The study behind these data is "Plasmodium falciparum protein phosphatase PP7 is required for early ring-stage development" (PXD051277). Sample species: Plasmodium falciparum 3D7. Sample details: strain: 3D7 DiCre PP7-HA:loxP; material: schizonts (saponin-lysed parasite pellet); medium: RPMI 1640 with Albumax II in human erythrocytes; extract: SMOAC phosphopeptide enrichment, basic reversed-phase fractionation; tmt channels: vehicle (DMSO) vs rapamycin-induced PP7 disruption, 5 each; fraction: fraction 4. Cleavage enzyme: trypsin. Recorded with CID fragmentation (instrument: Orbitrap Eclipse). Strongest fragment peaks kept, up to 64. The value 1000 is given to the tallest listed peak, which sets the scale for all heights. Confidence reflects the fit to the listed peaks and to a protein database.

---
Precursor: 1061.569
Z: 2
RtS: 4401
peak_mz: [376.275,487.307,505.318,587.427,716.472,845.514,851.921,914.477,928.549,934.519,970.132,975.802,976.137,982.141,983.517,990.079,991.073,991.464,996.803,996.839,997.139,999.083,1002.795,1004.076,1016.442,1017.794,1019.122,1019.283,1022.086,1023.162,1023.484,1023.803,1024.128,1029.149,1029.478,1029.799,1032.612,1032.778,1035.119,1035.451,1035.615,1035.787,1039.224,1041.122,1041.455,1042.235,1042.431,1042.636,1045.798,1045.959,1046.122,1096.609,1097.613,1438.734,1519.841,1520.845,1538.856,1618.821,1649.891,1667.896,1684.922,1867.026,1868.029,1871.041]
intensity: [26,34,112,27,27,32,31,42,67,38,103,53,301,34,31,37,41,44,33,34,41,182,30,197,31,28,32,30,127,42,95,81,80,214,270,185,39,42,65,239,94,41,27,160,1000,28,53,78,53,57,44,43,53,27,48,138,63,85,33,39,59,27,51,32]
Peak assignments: 376.275 -> y1 +K(tmt), 505.318 -> y2 +E, 983.517 -> y6, 1096.609 -> y7 +L, 587.427 -> b1 +(tmt)-K(tmt), 716.472 -> b2 +E, 845.514 -> b3 +E, 487.307 -> y2-H2O, 928.549 -> b4-H3PO4, 1519.841 -> b9-H3PO4, 1097.613 -> y7+i
Peptide candidates:
#1 (tmt)-K(tmt)EET(ph)LTYVDEK(tmt), 0.90
Elemental formula: C83[13C]12H156N16[15N]3O32P | Explained intensity: 9% | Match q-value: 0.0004 | Source protein: Protein PFC0760c (PFC0760c, O77384) | Species: Plasmodium falciparum | Measured neutral mass: 2121.123 Da | Stretches of unproven order: T6-D9